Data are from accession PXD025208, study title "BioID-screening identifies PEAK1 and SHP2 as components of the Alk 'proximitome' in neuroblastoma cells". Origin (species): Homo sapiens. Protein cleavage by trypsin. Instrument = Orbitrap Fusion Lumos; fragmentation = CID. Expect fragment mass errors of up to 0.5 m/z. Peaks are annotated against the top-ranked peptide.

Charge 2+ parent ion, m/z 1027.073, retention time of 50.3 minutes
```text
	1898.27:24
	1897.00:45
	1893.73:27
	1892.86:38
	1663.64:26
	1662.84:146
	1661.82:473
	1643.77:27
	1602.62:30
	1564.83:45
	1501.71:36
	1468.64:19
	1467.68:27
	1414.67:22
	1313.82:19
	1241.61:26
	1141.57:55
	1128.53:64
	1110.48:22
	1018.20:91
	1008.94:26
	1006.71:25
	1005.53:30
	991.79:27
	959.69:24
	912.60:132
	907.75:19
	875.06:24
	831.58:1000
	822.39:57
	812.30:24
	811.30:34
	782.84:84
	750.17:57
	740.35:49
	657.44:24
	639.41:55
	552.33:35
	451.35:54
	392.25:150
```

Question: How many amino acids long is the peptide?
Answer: Residues: 14.

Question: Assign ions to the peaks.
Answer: 451.35 (y1 +K(+304.21)); 552.33 (y2 +T); 639.41 (y3 +S); 740.35 (y4 +T); 811.30 (y5 +A); 912.60 (y6 +T); 1128.53 (y8 +TD); 1241.61 (y9 +L); 1467.68 (y11 +PE); 1564.83 (y12 +P); 782.84 (y12^2); 1661.82 (y13 +P); 831.58 (y13^2); 392.25 (b1 +(+304.21)-S); 1141.57 (b8); 1313.82 (b10 +TA); 1414.67 (b11 +T); 1501.71 (b12 +S); 1110.48 (y8-H2O); 1643.77 (y13-H2O); 822.39 (y13-H2O^2); 1018.20 (precursor-H2O^2); 1468.64 (y11 M+1); 1662.84 (y13 M+1)

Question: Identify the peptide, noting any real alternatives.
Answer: (+304.21)-SPPPELTDTATSTK(+304.21)
Conf.: 99%

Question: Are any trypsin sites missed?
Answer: The peptide contains none.

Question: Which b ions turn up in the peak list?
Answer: b1, b8, b10, b11 and b12.